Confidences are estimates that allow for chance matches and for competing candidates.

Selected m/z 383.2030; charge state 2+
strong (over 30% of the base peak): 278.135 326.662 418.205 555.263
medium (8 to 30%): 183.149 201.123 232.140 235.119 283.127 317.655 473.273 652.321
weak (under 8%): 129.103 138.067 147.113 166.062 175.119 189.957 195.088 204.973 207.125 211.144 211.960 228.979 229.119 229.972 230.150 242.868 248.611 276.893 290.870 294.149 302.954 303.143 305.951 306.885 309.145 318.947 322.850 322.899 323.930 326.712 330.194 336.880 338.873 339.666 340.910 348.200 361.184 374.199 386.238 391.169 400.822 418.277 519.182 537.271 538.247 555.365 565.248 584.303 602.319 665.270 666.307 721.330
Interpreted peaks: {"y1": 175.12, "a2": 183.15, "int(HG)": 195.09, "int(PH-CO)": 207.13, "b2": 211.14, "y2": 232.14, "int(PH)": 235.12, "y5(2+)": 278.14, "y6-H2O(2+)": 317.66, "y6(2+)": 326.66, "b3-H2O": 330.19, "b3": 348.20, "y3": 361.18, "p-H2O(2+)": 374.20, "y4": 418.21, "y5": 555.26, "y6": 652.32}
Peptide call: LPHGEGR (prob. 0.99)
Modified residues: none
Elemental formula: C32H52N12O10
Theoretical neutral mass: 764.3929 Da
Mass error: -1.9 ppm
Cleavages seen: 6 of 6
Observed mass: 764.391 Da
Order not fixed by the main ion series: none

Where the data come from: Sample conditions: organism: Metallosphaera javensis; material: whole cells; treatment: none (host monoculture). Peptides were generated by digestion with trypsin. Fragment spectra were generated by HCD and measured on Orbitrap Exploris 480.